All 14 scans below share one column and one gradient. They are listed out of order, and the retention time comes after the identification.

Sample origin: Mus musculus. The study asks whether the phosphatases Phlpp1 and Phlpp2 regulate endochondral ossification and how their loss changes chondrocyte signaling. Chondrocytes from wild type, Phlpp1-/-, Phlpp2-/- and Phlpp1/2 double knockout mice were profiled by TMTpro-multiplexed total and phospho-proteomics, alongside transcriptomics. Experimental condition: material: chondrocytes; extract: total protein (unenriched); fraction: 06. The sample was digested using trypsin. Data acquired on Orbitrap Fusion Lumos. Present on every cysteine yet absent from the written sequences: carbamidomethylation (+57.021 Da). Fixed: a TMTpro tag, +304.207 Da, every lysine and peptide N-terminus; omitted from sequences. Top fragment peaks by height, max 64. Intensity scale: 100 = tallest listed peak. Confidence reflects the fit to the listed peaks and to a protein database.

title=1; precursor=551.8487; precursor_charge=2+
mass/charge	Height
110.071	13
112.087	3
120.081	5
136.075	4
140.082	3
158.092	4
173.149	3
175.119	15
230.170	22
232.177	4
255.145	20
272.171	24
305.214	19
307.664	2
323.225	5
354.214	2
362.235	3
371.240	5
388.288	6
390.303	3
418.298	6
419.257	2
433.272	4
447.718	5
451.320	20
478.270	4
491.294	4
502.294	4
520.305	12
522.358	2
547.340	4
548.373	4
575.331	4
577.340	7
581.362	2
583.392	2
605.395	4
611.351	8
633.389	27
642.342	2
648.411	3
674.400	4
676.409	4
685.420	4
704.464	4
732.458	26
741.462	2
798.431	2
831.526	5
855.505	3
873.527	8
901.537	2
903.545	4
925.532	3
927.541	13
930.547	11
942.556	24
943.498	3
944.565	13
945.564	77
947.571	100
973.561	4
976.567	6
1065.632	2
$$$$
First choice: GGTLVVPR (very strong)
Explained peaks:
- b4, 633.389
- b5, 732.458
- y2, 272.171
- y2-NH3, 255.145
- intact tag, 305.214
- y1, 175.119
- b3, 520.305
- b6, 831.526
- y3, 371.240
- a4, 605.395
- a5, 704.464
- y1-NH3, 158.092
- b3-H2O, 502.294
- b1, 362.235
- imm. R-NH3, 112.087
- y5, 583.392
- y3-NH3, 354.214
- b2, 419.257
- y7, 741.462
RT: 59.1 min

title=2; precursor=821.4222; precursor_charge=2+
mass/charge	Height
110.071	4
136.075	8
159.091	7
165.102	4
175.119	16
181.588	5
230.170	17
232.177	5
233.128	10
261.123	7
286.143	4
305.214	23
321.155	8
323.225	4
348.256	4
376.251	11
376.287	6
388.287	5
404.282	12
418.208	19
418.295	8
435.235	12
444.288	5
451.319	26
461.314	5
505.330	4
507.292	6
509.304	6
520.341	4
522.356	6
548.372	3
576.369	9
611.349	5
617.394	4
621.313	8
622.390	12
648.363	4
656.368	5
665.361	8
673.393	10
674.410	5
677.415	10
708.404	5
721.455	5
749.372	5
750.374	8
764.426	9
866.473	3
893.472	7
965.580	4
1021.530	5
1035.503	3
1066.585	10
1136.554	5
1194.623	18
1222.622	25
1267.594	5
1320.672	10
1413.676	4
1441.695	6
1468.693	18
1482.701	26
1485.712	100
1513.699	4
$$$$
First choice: AMTGVEQWPYR (very strong)
Explained peaks:
- intact tag, 305.214
- y3-NH3, 418.208
- y1, 175.119
- y3, 435.235
- b1, 376.251
- b5, 764.426
- b4, 665.361
- y2-NH3, 321.155
- imm. Y, 136.075
- y4, 621.313
- imm. W, 159.091
- b6, 893.472
- b2, 507.292
- y5, 749.372
- b7, 1021.530
- a1, 348.256
RT: 81.1 min

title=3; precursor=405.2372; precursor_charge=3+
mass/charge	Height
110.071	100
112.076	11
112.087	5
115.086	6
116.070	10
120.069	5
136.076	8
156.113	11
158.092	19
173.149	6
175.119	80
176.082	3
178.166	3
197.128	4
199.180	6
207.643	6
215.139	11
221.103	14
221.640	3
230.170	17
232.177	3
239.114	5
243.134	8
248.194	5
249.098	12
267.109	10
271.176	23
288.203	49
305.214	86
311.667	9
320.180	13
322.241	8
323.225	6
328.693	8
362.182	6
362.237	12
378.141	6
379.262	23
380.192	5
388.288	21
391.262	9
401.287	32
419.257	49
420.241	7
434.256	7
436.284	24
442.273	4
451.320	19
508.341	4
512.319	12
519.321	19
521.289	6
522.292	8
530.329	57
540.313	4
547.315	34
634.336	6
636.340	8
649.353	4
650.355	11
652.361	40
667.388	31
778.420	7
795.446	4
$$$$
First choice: NQHEIIR (very strong)
Explained peaks:
- imm. H, 110.071
- intact tag, 305.214
- y1, 175.119
- y4, 530.329
- y2, 288.203
- b1, 419.257
- b2, 547.315
- y3, 401.287
- y5, 667.388
- y2-NH3, 271.176
- y1-NH3, 158.092
- a2, 519.321
- y4-H2O, 512.319
- HE-H2O internal, 249.098
- EI-CO internal, 215.139
- y5-NH3, 650.355
- HE internal, 267.109
- a1, 391.262
- EI internal, 243.134
- y6-NH3, 778.420
- HEI-H2O internal, 362.182
- HEI internal, 380.192
- HE-CO internal, 239.114
- imm. R-NH3, 112.087
- y6, 795.446
RT: 30.5 min

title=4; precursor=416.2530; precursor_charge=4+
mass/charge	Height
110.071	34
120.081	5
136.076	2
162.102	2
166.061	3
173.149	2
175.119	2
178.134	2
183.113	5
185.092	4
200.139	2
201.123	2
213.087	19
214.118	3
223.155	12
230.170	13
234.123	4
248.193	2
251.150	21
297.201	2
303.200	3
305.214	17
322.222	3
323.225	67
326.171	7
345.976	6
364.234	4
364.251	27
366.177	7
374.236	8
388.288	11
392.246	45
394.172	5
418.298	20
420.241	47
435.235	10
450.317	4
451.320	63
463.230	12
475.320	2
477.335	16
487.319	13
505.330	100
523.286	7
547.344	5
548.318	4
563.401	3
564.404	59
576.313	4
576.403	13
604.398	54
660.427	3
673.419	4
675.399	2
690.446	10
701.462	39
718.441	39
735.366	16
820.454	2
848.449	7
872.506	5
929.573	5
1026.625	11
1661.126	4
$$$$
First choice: ISMPDLHLK (very strong)
Explained peaks:
- b2, 505.330
- y1, 451.320
- y2, 564.404
- y3, 701.462
- imm. H, 110.071
- b1, 418.298
- intact tag, 305.214
- a2, 477.335
- b2-H2O, 487.319
- PDLH internal, 463.230
- y6, 1026.625
- b5, 848.449
- PDL internal, 326.171
- DLH internal, 366.177
- y5, 929.573
- PDLHL internal, 576.313
- LHL internal, 364.234
- a5, 820.454
RT: 77.8 min

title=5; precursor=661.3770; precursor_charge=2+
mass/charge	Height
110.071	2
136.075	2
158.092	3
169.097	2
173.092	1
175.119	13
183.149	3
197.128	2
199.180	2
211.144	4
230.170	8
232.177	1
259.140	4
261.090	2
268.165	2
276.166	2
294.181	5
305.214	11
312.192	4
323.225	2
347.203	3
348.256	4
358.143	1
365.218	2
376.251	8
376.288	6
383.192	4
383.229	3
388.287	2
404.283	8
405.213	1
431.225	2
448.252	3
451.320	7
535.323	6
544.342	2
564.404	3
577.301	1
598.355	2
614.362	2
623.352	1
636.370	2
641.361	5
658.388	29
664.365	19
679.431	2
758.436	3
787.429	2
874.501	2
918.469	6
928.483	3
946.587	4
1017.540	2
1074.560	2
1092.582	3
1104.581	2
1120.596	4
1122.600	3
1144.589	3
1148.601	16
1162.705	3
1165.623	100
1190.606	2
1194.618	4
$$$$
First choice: VMEPLTATR (very strong)
Explained peaks:
- y6, 658.388
- b3, 664.365
- y1, 175.119
- intact tag, 305.214
- b1, 404.283
- a1, 376.288
- y8, 918.469
- b2, 535.323
- y6-NH3, 641.361
- PLT-H2O internal, 294.181
- PLT internal, 312.192
- y2-NH3, 259.140
- y1-NH3, 158.092
- PLTA internal, 383.229
- y4, 448.252
- y3, 347.203
- y7, 787.429
- y2, 276.166
- a3, 636.370
- y4-NH3, 431.225
- b5, 874.501
- MEP internal, 358.143
RT: 69.8 min

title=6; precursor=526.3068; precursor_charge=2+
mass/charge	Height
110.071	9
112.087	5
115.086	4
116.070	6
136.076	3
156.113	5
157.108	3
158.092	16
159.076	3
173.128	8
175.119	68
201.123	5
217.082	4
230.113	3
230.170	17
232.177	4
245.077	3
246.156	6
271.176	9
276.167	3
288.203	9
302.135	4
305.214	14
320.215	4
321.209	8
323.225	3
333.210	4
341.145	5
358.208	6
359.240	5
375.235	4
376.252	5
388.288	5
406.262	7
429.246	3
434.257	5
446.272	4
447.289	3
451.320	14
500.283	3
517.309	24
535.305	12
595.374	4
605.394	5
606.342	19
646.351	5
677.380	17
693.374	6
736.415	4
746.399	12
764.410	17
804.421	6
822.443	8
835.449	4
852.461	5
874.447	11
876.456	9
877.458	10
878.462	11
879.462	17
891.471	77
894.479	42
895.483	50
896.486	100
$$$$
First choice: TEAASLR (very strong)
Explained peaks:
- y1, 175.119
- y5, 517.309
- b3, 606.342
- b4, 677.380
- b5, 764.410
- y1-NH3, 158.092
- intact tag, 305.214
- b2, 535.305
- b5-H2O, 746.399
- y2-NH3, 271.176
- y2, 288.203
- b1, 406.262
- y3-NH3, 358.208
- imm. R-NH3, 112.087
- y6, 646.351
- y3, 375.235
- y4, 446.272
- a5, 736.415
- y5-NH3, 500.283
- y1-H2O, 157.108
- y4-NH3, 429.246
- AAS internal, 230.113
RT: 36.3 min

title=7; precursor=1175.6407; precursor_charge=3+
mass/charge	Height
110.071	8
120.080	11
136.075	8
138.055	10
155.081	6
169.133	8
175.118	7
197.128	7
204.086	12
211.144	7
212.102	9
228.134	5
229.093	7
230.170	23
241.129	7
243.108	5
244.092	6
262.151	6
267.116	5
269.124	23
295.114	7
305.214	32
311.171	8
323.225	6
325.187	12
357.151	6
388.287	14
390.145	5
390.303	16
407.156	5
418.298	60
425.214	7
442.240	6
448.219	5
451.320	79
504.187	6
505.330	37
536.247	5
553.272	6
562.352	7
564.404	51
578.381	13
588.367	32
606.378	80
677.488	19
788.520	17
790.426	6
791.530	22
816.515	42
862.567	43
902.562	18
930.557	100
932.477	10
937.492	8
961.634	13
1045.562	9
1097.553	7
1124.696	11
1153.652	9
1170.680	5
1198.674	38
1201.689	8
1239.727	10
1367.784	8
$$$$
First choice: ISTPLNPGNPVNNQM(+15.99)FIQDYVANLLK (very strong)
Explained peaks:
- b6, 930.557
- b3, 606.378
- y1, 451.320
- b1, 418.298
- y2, 564.404
- y5, 862.567
- b5, 816.515
- b9, 1198.674
- b2, 505.330
- b3-H2O, 588.367
- intact tag, 305.214
- NPG internal, 269.124
- y4, 791.530
- y3, 677.488
- a6, 902.562
- a5, 788.520
- a1, 390.303
- a3, 578.381
- y6, 961.634
- PLN internal, 325.187
- imm. F, 120.080
- y7, 1124.696
- y8, 1239.727
- NP internal, 212.102
- y9, 1367.784
- NPV internal, 311.171
- PV-CO internal, 169.133
- imm. Y, 136.075
- NN internal, 229.093
- NPVN internal, 425.214
- PL internal, 211.144
- PV internal, 197.128
- NNQ internal, 357.151
- QD internal, 244.092
- NNQM(+15.99) internal, 504.187
- PG internal, 155.081
- PVNNQ internal, 553.272
- QDY internal, 407.156
- NQ internal, 243.108
- YVAN internal, 448.219
- a9, 1170.680
- LN internal, 228.134
- NQM(+15.99) internal, 390.145
RT: 128.8 min

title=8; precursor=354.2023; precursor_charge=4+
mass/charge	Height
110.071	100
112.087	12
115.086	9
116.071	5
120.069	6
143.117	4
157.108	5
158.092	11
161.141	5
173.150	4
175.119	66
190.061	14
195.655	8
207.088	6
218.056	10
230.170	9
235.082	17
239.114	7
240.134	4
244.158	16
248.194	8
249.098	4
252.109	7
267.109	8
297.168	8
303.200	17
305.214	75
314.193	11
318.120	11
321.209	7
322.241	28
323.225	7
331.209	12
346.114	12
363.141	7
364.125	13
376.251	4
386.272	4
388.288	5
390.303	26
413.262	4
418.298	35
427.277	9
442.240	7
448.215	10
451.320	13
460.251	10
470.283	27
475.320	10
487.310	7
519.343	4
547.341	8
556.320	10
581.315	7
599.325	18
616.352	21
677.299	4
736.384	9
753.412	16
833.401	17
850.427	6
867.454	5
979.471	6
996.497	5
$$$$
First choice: IENHEGVRR (very strong)
Explained peaks:
- imm. H, 110.071
- intact tag, 305.214
- y1, 175.119
- b1, 418.298
- y4-NH3, 470.283
- a1, 390.303
- y5, 616.352
- y5-NH3, 599.325
- y4 2+, 244.158
- y6, 753.412
- imm. R-NH3, 112.087
- y2-NH3, 314.193
- y1-NH3, 158.092
- y6-NH3, 736.384
- b2, 547.341
- HE internal, 267.109
- HE-CO internal, 239.114
- y4, 487.310
- EGVR internal, 442.240
- NH internal, 252.109
- y8-NH3, 979.471
- y7-NH3, 850.427
- y8, 996.497
- y1-H2O, 157.108
- y7, 867.454
- y3-NH3, 413.262
- HE-H2O internal, 249.098
- a2, 519.343
RT: 24.1 min

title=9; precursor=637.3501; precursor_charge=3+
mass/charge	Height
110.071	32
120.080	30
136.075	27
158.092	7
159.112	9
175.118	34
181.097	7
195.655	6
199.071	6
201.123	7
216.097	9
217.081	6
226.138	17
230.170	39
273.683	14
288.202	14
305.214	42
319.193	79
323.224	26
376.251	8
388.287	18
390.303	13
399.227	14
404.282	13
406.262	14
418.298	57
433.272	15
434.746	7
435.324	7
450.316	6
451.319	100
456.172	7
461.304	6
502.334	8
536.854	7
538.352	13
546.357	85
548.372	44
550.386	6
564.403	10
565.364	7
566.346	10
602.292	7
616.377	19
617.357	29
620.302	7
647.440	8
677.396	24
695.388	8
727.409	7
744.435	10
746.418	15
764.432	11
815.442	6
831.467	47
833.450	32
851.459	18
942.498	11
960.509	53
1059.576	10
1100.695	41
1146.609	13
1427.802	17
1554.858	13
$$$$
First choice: IQMSSVESQNTLLR (very strong)
Explained peaks:
- b2, 546.357
- b1, 418.298
- y8, 960.509
- y7, 831.467
- intact tag, 305.214
- y1, 175.118
- b5-H2O, 833.450
- b3, 677.396
- y5, 616.377
- b5, 851.459
- b4-H2O, 746.418
- y2, 288.202
- a1, 390.303
- y10, 1146.609
- y8-H2O, 942.498
- b4, 764.432
- y9, 1059.576
- y6, 744.435
- y4, 502.334
- y6-NH3, 727.409
- y1-NH3, 158.092
RT: 83.7 min

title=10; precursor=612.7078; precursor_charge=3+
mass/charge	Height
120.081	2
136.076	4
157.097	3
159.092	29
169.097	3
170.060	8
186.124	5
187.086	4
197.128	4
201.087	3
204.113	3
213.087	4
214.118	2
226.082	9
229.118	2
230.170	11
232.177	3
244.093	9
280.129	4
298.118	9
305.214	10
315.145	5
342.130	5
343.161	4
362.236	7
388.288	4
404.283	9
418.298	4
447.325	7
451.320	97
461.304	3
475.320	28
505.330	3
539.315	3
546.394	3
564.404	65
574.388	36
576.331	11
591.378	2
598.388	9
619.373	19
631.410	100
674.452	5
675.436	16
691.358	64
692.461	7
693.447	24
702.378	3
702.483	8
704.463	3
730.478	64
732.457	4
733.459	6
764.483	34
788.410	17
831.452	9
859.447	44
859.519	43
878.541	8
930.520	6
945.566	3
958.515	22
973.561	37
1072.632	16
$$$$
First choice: GIVGVENVAELK (very strong)
Explained peaks:
- b4, 631.410
- y1, 451.320
- y2, 564.404
- b5, 730.478
- b6, 859.519
- b7, 973.561
- b3, 574.388
- y4, 764.483
- b2, 475.320
- y3, 693.447
- b8, 1072.632
- y3-H2O, 675.436
- intact tag, 305.214
- EN-H2O internal, 226.082
- EN internal, 244.093
- a5, 702.483
- a2, 447.325
- b1, 362.236
- NV-CO internal, 186.124
- VEN internal, 343.161
- AE internal, 201.087
- a7, 945.566
- VG internal, 157.097
- a3, 546.394
- VE internal, 229.118
- NV internal, 214.118
Likely also present: VGDDPAVWQLK (3+, m/z 612.69): b2 461.304, b3 576.331, b4 691.358, y3 692.461, b5 788.410, b6 859.447, y4 878.541, b7 958.515
RT: 95.7 min

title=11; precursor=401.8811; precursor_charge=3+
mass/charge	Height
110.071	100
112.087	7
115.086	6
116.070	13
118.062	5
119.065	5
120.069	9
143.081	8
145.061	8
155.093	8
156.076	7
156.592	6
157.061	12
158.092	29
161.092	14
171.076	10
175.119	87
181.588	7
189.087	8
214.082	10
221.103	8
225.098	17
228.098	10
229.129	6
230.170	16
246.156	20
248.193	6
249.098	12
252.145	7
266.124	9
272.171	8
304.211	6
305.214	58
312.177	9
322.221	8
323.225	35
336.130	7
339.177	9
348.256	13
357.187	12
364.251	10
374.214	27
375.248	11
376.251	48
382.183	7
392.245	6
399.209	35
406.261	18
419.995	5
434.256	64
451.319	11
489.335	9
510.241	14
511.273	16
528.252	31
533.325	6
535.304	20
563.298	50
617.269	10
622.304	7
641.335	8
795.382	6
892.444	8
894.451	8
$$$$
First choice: EELESHR (very strong)
Explained peaks:
- imm. H, 110.071
- y1, 175.119
- b1, 434.256
- intact tag, 305.214
- b2, 563.298
- y3, 399.209
- y4, 528.252
- y1-NH3, 158.092
- a2, 535.304
- a1, 406.261
- SH internal, 225.098
- y4-H2O, 510.241
- y2, 312.177
- y5, 641.335
- imm. R-NH3, 112.087
- y3-NH3, 382.183
- y2 2+, 156.592
RT: 28.4 min

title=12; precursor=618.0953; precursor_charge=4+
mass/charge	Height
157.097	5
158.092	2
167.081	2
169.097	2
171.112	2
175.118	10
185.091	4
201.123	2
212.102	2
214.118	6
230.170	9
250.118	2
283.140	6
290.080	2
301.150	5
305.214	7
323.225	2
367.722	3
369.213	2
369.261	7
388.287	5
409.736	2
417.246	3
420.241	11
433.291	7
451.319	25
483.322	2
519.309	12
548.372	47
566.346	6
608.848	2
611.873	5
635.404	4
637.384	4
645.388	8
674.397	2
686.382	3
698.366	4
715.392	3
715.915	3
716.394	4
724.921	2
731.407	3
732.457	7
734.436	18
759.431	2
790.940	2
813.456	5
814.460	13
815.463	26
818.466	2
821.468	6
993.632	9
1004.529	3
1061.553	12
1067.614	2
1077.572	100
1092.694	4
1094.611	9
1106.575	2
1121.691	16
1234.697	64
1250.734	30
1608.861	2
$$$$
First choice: KQQQEPTCEPSPK (very strong)
Explained peaks:
- y2, 548.372
- b5, 1250.734
- y1, 451.319
- b4, 1121.691
- b3, 993.632
- b2 2+, 433.291
- b1 2+, 369.261
- y4, 732.457
- intact tag, 305.214
- y3, 635.404
- b7-H2O 2+, 715.915
- b8, 1608.861
- b6 2+, 674.397
- b7 2+, 724.921
RT: 44.1 min

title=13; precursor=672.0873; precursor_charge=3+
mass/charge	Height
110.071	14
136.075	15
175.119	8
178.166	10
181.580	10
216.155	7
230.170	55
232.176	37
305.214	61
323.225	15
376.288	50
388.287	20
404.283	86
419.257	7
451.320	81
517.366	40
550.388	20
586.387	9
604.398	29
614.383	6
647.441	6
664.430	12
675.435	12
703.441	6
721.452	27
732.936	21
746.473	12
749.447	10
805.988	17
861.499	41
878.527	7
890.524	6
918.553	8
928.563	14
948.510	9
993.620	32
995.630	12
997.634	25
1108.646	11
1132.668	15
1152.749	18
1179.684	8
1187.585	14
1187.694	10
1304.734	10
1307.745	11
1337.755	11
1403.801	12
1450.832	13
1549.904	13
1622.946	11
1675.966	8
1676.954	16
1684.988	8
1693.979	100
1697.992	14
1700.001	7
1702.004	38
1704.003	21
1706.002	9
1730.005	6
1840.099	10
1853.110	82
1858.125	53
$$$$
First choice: VLSAADKGNVK (very strong)
Explained peaks:
- b1, 404.283
- y1, 451.320
- intact tag, 305.214
- a1, 376.288
- b6, 861.499
- b2, 517.366
- b3, 604.398
- y4, 721.452
- b9 2+, 732.936
- y2, 550.388
- y10 2+, 805.988
- b5, 746.473
- y3, 664.430
- b4, 675.435
- y9 2+, 749.447
- b3-H2O, 586.387
- y4-H2O, 703.441
- a4, 647.441
RT: 66.7 min

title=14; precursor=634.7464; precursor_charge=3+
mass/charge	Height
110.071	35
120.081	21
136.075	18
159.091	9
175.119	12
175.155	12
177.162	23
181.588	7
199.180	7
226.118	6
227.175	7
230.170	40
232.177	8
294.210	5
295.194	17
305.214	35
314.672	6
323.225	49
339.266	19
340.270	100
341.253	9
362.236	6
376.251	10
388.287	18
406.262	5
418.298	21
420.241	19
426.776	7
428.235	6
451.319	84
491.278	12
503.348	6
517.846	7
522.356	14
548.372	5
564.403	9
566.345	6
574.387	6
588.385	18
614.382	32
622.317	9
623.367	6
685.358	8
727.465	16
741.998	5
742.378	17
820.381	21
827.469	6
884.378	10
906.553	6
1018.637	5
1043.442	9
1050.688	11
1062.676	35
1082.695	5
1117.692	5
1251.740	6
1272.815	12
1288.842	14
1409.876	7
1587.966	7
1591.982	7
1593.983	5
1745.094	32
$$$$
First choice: DKPLIIYK (very strong)
Explained peaks:
- y1, 451.319
- intact tag, 305.214
- b4, 1062.676
- y2, 614.382
- b1, 420.241
- imm. Y, 136.075
- b5 2+, 588.385
- y3, 727.465
- b6, 1288.842
- y6, 1050.688
- b2 2+, 426.776
- y7 2+, 741.998
RT: 84.6 min